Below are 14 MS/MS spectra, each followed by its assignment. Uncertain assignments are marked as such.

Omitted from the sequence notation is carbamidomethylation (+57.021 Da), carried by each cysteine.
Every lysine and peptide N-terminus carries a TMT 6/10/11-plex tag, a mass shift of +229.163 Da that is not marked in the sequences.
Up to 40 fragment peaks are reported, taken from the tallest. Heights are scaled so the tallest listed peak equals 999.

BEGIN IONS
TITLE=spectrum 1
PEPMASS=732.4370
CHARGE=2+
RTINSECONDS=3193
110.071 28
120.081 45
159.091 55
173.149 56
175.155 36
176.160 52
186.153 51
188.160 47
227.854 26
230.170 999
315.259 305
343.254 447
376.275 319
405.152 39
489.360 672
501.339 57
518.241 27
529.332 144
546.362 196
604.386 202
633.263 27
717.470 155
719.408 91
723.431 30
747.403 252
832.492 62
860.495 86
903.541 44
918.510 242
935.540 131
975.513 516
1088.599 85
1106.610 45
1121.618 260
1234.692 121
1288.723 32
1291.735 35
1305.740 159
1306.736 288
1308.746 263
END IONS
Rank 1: LWW[+31.9898]LDLK
P(correct): 90%
Alternatives: none in contention
Mods: dioxidation on W3
Matched intensity: 77%
Precursor neutral mass: 1462.859 Da
Order taken from the database: none
Assignments:
whole tag	230.170
y(2)	489.360
b(5)	975.513
b(1)	343.254
y(1)	376.275
a(1)	315.259
y(6)	1121.618
b(3)	747.403
y(5)-NH3	918.510
y(3)	604.386
y(4)	717.470
b(2)	529.332
y(5)	935.540
a(3)	719.408
b(4)	860.495
b(6)	1088.599
a(4)	832.492
a(2)	501.339
W immonium	159.091
internal WW[+31.9898]	405.152
p-H2O 2+	723.431
internal WW[+31.9898]L	518.241
internal WW[+31.9898]LD	633.263

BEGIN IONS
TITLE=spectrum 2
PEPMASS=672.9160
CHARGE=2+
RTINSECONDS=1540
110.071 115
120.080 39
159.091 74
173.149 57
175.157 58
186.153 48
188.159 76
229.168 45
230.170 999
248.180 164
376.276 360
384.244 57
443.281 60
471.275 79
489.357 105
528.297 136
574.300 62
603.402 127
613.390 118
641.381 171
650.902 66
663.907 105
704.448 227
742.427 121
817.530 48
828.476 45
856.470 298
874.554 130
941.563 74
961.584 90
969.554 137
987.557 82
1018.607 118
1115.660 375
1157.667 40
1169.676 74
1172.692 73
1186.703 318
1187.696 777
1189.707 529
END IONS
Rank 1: PGSGLTNIK
P(correct): 99%
Alternatives: none in contention
Mods: only the fixed ones
Matched intensity: 54%
Precursor neutral mass: 1343.817 Da
Order taken from the database: none
Assignments:
whole tag	230.170
y(1)	376.276
b(7)	856.470
y(4)	704.448
b(5)	641.381
b(8)	969.554
b(4)	528.297
y(6)	874.554
y(3)	603.402
b(6)	742.427
y(8)	1018.607
a(5)	613.390
y(2)	489.357
p-H2O 2+	663.907
y(7)	961.584
b(3)	471.275
a(8)	941.563
a(3)	443.281
b(2)	384.244
y(5)	817.530
a(7)	828.476

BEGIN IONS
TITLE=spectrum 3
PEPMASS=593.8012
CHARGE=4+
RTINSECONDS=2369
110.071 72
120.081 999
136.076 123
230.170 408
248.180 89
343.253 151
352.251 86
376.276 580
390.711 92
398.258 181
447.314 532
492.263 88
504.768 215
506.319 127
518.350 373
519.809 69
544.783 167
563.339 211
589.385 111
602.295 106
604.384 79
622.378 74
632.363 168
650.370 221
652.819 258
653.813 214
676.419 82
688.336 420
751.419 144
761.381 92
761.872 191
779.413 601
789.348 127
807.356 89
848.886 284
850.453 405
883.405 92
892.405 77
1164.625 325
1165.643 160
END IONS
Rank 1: LYGSEAFATDFQDSAAAK plus a sodium ion in place of a proton (+21.982 Da), site not determined
P(correct): 90%
Alternatives: none in contention
Precursor neutral mass: 2371.176 Da
Assignments:
F immonium	120.081
b(5)	779.413
y(1)	376.276
y(2)	447.314
y(11) 2+	688.336
whole tag	230.170
b(6)	850.453
y(3)	518.350
y(10) 2+	652.819
b(4)	650.370
b(3)	563.339
y(12) 2+	761.872
b(4)-H2O	632.363
b(1)	343.253
a(5)	751.419
b(2)	506.319
Y immonium	136.076
y(4)	589.385
y(9) 2+	602.295
y(5)	676.419
a(4)	622.378

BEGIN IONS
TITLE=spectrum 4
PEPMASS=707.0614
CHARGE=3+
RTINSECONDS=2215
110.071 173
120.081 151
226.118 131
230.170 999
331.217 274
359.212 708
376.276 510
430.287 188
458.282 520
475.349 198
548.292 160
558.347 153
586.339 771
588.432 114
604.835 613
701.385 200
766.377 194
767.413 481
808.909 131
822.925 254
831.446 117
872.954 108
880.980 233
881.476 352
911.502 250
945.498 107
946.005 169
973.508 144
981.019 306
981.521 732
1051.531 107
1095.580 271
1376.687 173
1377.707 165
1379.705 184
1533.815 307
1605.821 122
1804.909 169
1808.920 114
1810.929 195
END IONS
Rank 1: unassigned
Precursor neutral mass: 2118.162 Da

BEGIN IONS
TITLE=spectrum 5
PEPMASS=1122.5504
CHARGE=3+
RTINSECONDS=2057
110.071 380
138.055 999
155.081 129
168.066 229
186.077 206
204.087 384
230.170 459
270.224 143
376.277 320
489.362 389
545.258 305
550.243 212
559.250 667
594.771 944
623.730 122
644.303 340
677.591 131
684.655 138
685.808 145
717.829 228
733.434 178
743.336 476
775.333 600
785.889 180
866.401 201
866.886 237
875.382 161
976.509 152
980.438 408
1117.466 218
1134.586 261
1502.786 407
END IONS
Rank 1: EESSSGSSHAVM[+15.9949]DISLPTGISANEEDLK via the M+1 peak
P(correct): 90%
Alternatives: none in contention
Mods: oxidation on M12
Matched intensity: 61%
Precursor neutral mass: 3364.629 Da (M+1 peak)
Order taken from the database: E1-S8, I14-S15, P17-I20, S21-A22, N23-E24, E25-D26
Assignments:
b(10) 2+	594.771
b(9) 2+	559.250
b(13) 2+	775.333
whole tag	230.170
b(8)	980.438
y(12)	1502.786
y(2)	489.362
H immonium	110.071
b(11) 2+	644.303
y(1)	376.277
y(8)	1134.586
b(12) 2+	717.829
b(9)-H2O 2+	550.243
b(15)-H2O 2+	866.401
y(4)	733.434
b(15) 2+	875.382
y(6)	976.509

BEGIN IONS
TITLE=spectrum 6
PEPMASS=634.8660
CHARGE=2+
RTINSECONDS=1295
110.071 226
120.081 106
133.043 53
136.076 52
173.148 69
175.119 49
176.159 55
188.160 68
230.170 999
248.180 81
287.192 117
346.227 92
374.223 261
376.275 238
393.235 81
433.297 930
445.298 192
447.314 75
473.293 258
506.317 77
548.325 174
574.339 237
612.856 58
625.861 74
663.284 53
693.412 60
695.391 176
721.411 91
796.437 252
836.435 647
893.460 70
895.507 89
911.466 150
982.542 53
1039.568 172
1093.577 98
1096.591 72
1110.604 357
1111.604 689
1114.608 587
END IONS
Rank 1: GSVTFN[+0.9840]GK
P(correct): 99%
Alternatives: none in contention
Mods: deamidation on N6
Matched intensity: 62%
Precursor neutral mass: 1267.717 Da
Order taken from the database: none
Assignments:
whole tag	230.170
y(2)	433.297
b(6)	836.435
b(2)	374.223
b(3)	473.293
y(5)	796.437
y(1)	376.275
b(4)	574.339
a(3)	445.298
y(4)	695.391
y(3)	548.325
b(1)	287.192
F immonium	120.081
a(2)	346.227
b(5)	721.411
y(6)	895.507
p-H2O 2+	625.861
b(7)	893.460
a(5)	693.412
y(7)	982.542

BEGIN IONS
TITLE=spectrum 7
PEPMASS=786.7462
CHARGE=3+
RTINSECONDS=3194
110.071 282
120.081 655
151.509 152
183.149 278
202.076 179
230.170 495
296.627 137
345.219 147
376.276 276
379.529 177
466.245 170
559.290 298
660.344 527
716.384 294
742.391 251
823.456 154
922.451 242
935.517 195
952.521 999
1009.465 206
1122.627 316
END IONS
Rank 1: EAETFN[+0.9840]SQVGLPILYFSGR
P(correct): 85%
Alternatives: none in contention
Mods: deamidation on N6
Matched intensity: 68%
Precursor neutral mass: 2357.217 Da
Order taken from the database: E1-E3, F5-N6, Q8-V9, G10-L11, P12-I13, L14-Y15, F16-R19
Assignments:
y(8)	952.521
F immonium	120.081
b(4)	660.344
whole tag	230.170
y(10)	1122.627
b(3)	559.290
y(6)	742.391
b(6)	922.451
b(7)	1009.465
y(8)-NH3	935.517
y(4)	466.245

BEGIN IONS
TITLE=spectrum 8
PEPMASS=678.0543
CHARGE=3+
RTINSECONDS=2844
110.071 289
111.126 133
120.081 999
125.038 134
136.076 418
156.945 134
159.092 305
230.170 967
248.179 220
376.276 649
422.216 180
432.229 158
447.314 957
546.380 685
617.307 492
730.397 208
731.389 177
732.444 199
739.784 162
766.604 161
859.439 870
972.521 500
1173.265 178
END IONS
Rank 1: SDANLELINTWVAK
P(correct): 99%
Alternatives: none in contention
Mods: only the fixed ones
Matched intensity: 63%
Precursor neutral mass: 2031.141 Da
Order taken from the database: S1-D2, A3-N4, I8-W11
Assignments:
whole tag	230.170
y(2)	447.314
b(6)	859.439
y(3)	546.380
y(1)	376.276
b(7)	972.521
b(4)	617.307
W immonium	159.092
b(5)	730.397
b(2)	432.229

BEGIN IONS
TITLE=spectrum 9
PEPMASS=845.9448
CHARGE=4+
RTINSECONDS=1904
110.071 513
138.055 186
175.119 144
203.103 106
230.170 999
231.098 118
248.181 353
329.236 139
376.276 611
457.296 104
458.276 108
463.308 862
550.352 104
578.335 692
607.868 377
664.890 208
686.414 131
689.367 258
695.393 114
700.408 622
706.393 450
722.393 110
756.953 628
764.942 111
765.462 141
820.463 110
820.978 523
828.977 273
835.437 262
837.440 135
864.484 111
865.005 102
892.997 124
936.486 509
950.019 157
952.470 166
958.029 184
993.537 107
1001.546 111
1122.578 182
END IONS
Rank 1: none found
Precursor neutral mass: 3379.750 Da

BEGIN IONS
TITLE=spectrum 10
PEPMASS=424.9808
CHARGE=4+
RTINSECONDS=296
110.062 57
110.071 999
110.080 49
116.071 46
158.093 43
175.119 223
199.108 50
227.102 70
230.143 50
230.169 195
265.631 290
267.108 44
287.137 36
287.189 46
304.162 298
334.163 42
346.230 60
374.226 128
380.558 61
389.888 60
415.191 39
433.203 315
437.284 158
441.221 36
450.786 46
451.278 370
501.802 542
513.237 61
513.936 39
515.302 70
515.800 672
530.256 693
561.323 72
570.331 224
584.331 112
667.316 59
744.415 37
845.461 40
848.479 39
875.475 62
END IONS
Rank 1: GSP[+15.9949]GKEHPEER
P(correct): 75%
Alternatives: none in contention
Precursor neutral mass: 1695.894 Da
Assignments:
H immonium	110.071
y(4)	530.256
b(6) 2+	515.800
b(5) 2+	451.278
y(3)	433.203
y(2)	304.162
y(4) 2+	265.631
y(1)	175.119
whole tag	230.169
b(2)	374.226
b(7) 2+	584.331
internal PE	227.102
b(7) 3+	389.888
a(2)	346.230
y(5)	667.316
internal PE-CO	199.108
b(1)	287.189
internal EH	267.108
y(1)-NH3	158.093
y(5) 2+	334.163
y(3)-H2O	415.191
y(2)-NH3	287.137

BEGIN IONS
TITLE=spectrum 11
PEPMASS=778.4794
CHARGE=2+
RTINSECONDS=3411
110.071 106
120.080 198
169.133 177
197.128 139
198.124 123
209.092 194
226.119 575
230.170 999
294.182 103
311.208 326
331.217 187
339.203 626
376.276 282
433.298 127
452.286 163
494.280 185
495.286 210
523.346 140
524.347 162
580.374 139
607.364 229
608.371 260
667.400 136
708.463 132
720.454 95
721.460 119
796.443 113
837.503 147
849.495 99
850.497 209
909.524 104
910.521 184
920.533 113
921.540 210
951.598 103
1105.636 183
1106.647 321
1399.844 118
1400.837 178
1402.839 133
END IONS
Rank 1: TYLIEALFK
P(correct): 99%
Alternatives: none in contention
Mods: only the fixed ones
Matched intensity: 30%
Precursor neutral mass: 1554.944 Da
Order taken from the database: none
Assignments:
whole tag	230.170
y(1)	376.276
b(3)	607.364
F immonium	120.080
b(1)	331.217
b(2)	494.280
y(2)	523.346
b(6)	920.533
b(5)	849.495
b(4)	720.454

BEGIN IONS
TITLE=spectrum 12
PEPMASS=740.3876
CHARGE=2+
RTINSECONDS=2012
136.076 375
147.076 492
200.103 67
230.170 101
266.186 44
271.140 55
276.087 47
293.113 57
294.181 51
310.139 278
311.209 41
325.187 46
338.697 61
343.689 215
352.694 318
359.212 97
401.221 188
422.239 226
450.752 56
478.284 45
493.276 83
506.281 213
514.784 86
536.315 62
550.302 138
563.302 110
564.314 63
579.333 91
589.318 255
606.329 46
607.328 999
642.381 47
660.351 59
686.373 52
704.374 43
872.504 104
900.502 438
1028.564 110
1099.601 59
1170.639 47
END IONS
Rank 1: EFTPPVQAAYQ
P(correct): 99%
Alternatives: none in contention
Mods: only the fixed ones
Matched intensity: 75%
Precursor neutral mass: 1478.761 Da
Order taken from the database: P5-V6
Assignments:
b(3)	607.328
y(1)	147.076
b(6)	900.502
Y immonium	136.076
y(2)	310.139
b(3)-H2O	589.318
internal PPVQ	422.239
b(2)	506.281
b(7)	1028.564
a(6)	872.504
whole tag	230.170
b(1)	359.212
a(3)	579.333
internal PPVQA	493.276
internal QA	200.103
internal PPVQAA	564.314
b(8)	1099.601
y(2)-NH3	293.113
internal QAA	271.140
b(4)-H2O	686.373
internal PPV	294.181
b(9)	1170.639
internal PVQ	325.187
a(2)	478.284
b(4)	704.374

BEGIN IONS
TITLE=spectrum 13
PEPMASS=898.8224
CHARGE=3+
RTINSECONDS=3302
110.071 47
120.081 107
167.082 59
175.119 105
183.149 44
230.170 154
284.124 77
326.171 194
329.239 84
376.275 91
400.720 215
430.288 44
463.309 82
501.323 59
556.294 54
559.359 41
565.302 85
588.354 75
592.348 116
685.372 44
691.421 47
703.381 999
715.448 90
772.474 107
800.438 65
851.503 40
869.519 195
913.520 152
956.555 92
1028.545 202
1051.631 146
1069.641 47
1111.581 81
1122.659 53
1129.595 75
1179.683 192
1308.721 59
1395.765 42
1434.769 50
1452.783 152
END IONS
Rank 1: unidentified
Precursor neutral mass: 2693.445 Da

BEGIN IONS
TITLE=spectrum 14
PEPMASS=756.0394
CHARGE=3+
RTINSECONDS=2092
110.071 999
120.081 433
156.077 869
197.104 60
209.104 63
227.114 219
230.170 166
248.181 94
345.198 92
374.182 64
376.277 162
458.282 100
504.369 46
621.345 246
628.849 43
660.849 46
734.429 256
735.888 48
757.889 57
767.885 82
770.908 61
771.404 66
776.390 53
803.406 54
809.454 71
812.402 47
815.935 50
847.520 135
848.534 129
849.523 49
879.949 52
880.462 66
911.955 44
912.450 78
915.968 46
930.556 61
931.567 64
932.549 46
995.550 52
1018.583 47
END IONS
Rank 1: DLYILM[+15.9949]SHTSGSAAEAFAH
P(correct): 85%
Alternatives: none in contention
Mods: oxidation on M6
Matched intensity: 70%
Precursor neutral mass: 2265.096 Da
Order taken from the database: M6-A16
Assignments:
H immonium	110.071
y(1)	156.077
F immonium	120.081
b(4)	734.429
b(3)	621.345
y(2)	227.114
whole tag	230.170
b(5)	847.520
b(2)	458.282
b(1)	345.198
y(3)	374.182
b(6)-CH4SO iso1	931.567
y(2)-H2O	209.104
b(6)-CH4SO	930.556

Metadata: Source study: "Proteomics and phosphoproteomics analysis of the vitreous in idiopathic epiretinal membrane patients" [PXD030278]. Sample: Homo sapiens. The study characterizes the vitreous proteome and phosphoproteome of patients with idiopathic epiretinal membrane, compared with patients with idiopathic macular hole as controls, to find fibrosis-related biomarkers and therapeutic targets. Samples were TMT-labelled and pooled, with parallel reaction monitoring used for verification. The sample: material: vitreous humor. The digestion used trypsin. Spectra were acquired by HCD fragmentation; the instrument was Orbitrap Exploris 480.